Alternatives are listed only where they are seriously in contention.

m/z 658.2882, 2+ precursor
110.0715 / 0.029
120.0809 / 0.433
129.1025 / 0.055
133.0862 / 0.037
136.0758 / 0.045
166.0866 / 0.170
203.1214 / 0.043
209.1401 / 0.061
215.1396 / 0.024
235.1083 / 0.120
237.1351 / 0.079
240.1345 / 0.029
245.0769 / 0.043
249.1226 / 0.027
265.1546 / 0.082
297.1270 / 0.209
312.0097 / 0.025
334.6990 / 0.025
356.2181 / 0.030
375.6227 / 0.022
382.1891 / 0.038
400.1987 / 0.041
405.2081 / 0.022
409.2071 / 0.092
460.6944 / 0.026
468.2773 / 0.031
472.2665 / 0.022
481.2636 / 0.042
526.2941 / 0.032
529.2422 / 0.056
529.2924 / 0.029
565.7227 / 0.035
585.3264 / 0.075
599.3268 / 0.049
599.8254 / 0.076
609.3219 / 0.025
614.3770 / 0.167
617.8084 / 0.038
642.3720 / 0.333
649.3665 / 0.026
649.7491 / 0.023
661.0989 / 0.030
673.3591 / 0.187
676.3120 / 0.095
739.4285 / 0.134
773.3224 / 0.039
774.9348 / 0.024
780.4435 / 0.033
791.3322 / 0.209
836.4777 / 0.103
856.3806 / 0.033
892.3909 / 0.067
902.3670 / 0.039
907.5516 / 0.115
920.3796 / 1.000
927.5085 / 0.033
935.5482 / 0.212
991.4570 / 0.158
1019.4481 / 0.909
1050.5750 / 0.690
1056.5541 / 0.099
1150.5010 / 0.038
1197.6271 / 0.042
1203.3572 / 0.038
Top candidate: HVYEFDEVMF [0.99]
Modifications: none | Formula: C62H82N12O18S | Calculated mass: 1314.5591 Da | Precursor error: +2.1 ppm | Explained intensity: 52% | Backbone bonds with an ion: 8 of 9 | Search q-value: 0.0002 | Source protein: Palmitoyltransferase ZDHHC4 (ZDHHC4, Q9NPG8) | Protein positions: 136-145 | Residues whose order the peaks leave open: H1-V2
Assigned peaks: b7 at 920.3796 | b8 at 1019.4481 | imm(F) at 120.0809 | b6 at 791.3322 | y2 at 297.1270 | y1 at 166.0866 | a8 at 991.4570 | b5 at 676.3120 | b2 at 237.1351 | a7 at 892.3909 | a2 at 209.1401 | b4 at 529.2422 | imm(Y) at 136.0758 | int. DE at 245.0769 | b3 at 400.1987 | b6-H2O at 773.3224 | b7-H2O at 902.3670 | b3-H2O at 382.1891 | imm(H) at 110.0715 | b7²⁺ at 460.6944

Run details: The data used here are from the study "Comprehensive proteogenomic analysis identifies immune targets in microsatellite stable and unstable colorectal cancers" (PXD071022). The biological material was derived from Homo sapiens. The sample: material: primary tumor tissue (colon); clinical group: colorectal adenocarcinoma; extract: HLA class I peptides (W6/32 immunoprecipitation). Sample preparation did not include digestion with a protease. Which instrument? Orbitrap Ascend.